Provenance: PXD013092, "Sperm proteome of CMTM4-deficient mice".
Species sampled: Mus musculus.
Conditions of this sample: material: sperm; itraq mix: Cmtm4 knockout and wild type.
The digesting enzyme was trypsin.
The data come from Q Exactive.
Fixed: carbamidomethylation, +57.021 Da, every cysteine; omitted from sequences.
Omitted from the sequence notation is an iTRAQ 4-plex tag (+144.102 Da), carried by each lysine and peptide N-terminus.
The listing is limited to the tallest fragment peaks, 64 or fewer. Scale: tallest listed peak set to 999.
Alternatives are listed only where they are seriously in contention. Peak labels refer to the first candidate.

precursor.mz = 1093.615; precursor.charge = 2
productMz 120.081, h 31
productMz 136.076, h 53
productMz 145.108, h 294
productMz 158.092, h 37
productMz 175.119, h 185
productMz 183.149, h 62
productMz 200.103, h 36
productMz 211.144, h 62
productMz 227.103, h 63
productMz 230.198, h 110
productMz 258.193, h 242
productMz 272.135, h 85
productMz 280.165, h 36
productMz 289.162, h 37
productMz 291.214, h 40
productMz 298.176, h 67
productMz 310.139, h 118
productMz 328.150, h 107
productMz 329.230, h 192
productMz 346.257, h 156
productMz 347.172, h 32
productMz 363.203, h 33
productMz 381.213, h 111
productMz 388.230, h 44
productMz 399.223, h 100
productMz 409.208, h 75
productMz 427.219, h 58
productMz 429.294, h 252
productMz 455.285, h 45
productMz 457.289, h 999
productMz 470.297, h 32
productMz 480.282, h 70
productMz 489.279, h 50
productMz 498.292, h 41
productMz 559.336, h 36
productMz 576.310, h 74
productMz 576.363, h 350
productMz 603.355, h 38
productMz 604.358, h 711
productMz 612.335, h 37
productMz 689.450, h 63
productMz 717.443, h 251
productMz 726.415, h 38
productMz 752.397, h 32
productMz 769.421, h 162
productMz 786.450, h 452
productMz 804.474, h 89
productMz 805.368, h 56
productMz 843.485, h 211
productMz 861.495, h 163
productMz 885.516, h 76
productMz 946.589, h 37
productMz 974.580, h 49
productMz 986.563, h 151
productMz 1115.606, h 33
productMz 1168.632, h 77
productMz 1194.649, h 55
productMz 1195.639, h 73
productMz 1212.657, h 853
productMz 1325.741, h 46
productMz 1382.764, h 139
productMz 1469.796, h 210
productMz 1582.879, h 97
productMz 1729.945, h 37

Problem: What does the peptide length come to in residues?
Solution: A total of 19 residues.

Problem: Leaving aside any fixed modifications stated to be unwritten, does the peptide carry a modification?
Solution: Nope.

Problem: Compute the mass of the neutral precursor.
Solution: 2185.215 Da = 2 × (m/z − 1.00728).

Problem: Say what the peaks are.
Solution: 175.12 y1 +R, 289.16 y2 +N, 388.23 y3 +V, 489.28 y4 +T, 576.31 y5 +S, 786.45 y7 +PL, 885.52 y8 +V, 986.56 y9 +T, 1115.61 y10 +E, 1212.66 y11 +P, 1325.74 y12 +I, 1382.76 y13 +G, 1469.80 y14 +S, 1582.88 y15 +L, 1729.95 y16 +F, 258.19 b1 +I, 329.23 b2 +A, 457.29 b3 +Q, 604.36 b4 +F, 717.44 b5 +L, 804.47 b6 +S, 861.50 b7 +G, 974.58 b8 +I, 158.09 y1-NH3, 272.14 y2-NH3, 769.42 y7-NH3, 1194.65 y11-H2O, 1195.64 y11-NH3, 843.49 b7-H2O, 230.20 a1, 429.29 a3, 576.36 a4, 689.45 a5, 946.59 a8, 183.15 internal IP-CO, 200.10 internal AQ, 211.14 internal IP, 227.10 internal PE, 280.17 internal TVP-H2O, 298.18 internal TVP, 310.14 internal PET-H2O, 328.15 internal PET, 347.17 internal AQF, 399.22 internal PLST, 427.22 internal PETV, 498.29 internal PLSTV, 612.34 internal PLSTVN, 120.08 imm(F), 145.11 whole tag

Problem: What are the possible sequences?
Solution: IAQFLSGIPETVPLSTVNR (0.99)